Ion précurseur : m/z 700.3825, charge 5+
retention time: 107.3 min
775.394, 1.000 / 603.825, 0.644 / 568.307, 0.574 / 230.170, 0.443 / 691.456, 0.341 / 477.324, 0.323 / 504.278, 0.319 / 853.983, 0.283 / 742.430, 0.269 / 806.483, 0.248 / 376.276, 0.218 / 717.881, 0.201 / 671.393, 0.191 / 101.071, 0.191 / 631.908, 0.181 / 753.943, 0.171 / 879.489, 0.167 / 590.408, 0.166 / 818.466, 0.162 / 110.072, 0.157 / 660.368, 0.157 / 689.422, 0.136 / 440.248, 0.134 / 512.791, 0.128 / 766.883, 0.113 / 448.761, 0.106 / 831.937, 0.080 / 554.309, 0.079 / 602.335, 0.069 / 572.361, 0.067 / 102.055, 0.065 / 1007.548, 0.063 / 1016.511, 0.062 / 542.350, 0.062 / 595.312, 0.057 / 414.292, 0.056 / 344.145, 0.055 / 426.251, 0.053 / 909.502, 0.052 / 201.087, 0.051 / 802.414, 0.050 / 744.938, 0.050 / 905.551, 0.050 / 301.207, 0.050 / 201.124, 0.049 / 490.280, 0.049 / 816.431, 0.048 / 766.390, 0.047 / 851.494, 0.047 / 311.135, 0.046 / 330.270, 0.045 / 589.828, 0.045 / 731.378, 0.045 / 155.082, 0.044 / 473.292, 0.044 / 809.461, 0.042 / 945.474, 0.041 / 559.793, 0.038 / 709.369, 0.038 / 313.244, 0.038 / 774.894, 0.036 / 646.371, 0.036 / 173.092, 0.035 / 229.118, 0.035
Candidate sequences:
- [+229.1629]-ALQEAHQQTLDDLQAEEDK[+229.1629]VNSLSK[+229.1629] (confidence 90%)
Mods: a TMT 6/10/11-plex tag on the N-terminus, a TMT 6/10/11-plex tag on K19 and a TMT 6/10/11-plex tag on K25; Elemental formula: C141[13C]12H252N37[15N]3O52; Explained intensity: 37%; Bonds covered: 9 of 24; Order not shown by the fragments: T9-S24
Matched peaks:
101.071: imm Q
102.055: imm E
110.072: imm H
230.170: tag ion
301.207: b(1)+
344.145: int. LDD
376.276: y(1)+
414.292: b(2)+
440.248: b(6)++
504.278: b(7)++
542.350: b(3)+
559.793: b(8)-NH3++
568.307: b(8)++
572.361: int. DK[+229.1629]V
602.335: int. EDK[+229.1629]
671.393: b(4)+
731.378: int. EEDK[+229.1629]
742.430: b(5)+
851.494: a(6)+
879.489: b(6)+
1007.548: b(7)+

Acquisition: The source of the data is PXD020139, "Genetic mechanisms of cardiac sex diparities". The biological source of the sample is Mus musculus. Hearts lysed with or without subcellular fractionation, reduced (TCEP), alkylated (CAM), methanol/chloroform precipitated, trypsin digested, TMT 10-plex labelled (adult) or label-free (e9.5), StageTip or high-pH reversed-phase fractionated into 10 fractions, LC-MS/MS on Q Exactive HF. Recorded for this sample: material: heart; mixed conditions: sexes and strains or genotypes in one TMT set; fraction: 3. Protein cleavage by trypsin. Instrument: Q Exactive HF (fragmentation by HCD).